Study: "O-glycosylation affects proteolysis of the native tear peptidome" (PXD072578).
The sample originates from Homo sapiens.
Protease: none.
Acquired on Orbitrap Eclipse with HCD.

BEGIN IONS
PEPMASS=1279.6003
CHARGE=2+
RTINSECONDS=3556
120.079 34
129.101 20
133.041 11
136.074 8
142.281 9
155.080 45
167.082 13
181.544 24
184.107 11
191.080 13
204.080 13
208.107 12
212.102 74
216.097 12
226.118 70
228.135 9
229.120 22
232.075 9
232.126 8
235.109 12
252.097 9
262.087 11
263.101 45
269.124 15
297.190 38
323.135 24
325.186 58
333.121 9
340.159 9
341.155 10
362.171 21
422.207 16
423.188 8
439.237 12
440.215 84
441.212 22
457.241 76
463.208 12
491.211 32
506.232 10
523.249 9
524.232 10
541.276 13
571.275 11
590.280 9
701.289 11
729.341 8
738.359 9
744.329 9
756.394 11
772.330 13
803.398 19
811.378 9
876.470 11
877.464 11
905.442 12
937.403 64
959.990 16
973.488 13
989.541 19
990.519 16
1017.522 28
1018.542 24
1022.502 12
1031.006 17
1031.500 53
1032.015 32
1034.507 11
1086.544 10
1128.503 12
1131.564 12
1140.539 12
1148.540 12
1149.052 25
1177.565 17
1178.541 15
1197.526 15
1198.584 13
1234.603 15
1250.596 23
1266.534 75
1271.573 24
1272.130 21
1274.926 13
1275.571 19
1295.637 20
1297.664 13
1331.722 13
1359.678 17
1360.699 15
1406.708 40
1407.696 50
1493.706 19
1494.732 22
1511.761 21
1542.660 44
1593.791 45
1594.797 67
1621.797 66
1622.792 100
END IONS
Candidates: {"FDVEVGRTIC(cam)TKSQPNLDTC(cam)AF": "confident"}
Modifications: carbamidomethylation on C10 and carbamidomethylation on C20
Molecular formula: C109H172N30O37S2
Theoretical neutral mass: 2557.1941 Da
Error: -3.2 ppm
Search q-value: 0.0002
Precursor neutral mass: 2557.186 Da
Residues whose order the peaks leave open: F1-D2, G6-R7, T8-I9, T11-K12, S13-Q14, P15-L17, T19-F22
Peak identities: 1622.792 = b14 iso1; 1594.797 = a14 iso1; 1621.797 = b14; 937.403 = y8; 263.101 = b2; 1593.791 = a14; 1406.708 = b12; 120.079 = F immonium; 491.211 = b4; 1017.522 = b9; 1149.052 = y20 2+ iso1; 362.171 = b3; 803.398 = b7; 989.541 = a9; 1177.565 = b10; 1031.006 = b18 2+; 973.488 = b17 2+; 1148.540 = y20 2+; 1022.502 = b18-NH3 2+; 235.109 = a2; 133.041 = C(cam) immonium; 1034.507 = y18 2+; 590.280 = b5; 738.359 = b13-H2O 2+